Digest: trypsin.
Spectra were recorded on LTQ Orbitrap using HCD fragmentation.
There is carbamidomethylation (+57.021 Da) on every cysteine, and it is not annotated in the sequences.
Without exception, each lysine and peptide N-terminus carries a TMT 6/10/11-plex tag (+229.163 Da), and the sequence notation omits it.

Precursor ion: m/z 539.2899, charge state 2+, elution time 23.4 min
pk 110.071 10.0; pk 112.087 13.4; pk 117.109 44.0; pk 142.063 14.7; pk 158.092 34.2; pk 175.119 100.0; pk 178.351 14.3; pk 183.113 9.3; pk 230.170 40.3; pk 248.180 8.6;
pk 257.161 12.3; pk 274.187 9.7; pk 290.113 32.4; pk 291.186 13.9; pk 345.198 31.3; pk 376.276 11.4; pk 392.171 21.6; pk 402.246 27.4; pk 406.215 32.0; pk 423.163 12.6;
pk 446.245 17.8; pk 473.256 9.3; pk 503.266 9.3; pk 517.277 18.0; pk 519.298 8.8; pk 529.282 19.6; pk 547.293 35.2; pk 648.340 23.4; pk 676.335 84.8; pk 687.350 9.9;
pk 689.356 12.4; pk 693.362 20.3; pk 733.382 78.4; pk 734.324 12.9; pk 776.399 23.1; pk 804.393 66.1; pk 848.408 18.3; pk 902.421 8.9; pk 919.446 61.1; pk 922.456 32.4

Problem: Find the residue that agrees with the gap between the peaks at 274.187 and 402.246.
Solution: The peaks are 128.059 apart, matching glutamine (Q) with residue mass 128.059.

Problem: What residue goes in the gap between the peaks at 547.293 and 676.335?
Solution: The step is 129.042; glutamate (E) has residue mass 129.043 and matches it.

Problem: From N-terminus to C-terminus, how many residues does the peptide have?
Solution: It has 7 residues.

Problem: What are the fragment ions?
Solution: y1+ +R 175.119; y2+ +V 274.187; y3+ +Q 402.246; y6+ +TTE 733.382; b1+ +D 345.198; b2+ +T 446.245; b3+ +T 547.293; b4+ +E 676.335; b5+ +Q 804.393; y1-NH3+ 158.092; y2-NH3+ 257.161; b3-H2O+ 529.282; a3+ 519.298; a4+ 648.340; a5+ 776.399; immonium R-NH3 112.087; whole tag 230.170

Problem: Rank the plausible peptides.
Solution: DTTEQVR
Est. probability: 0.98

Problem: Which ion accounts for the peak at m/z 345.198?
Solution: The peak at m/z 345.198 is b1+: the first residue (D), charge 1+.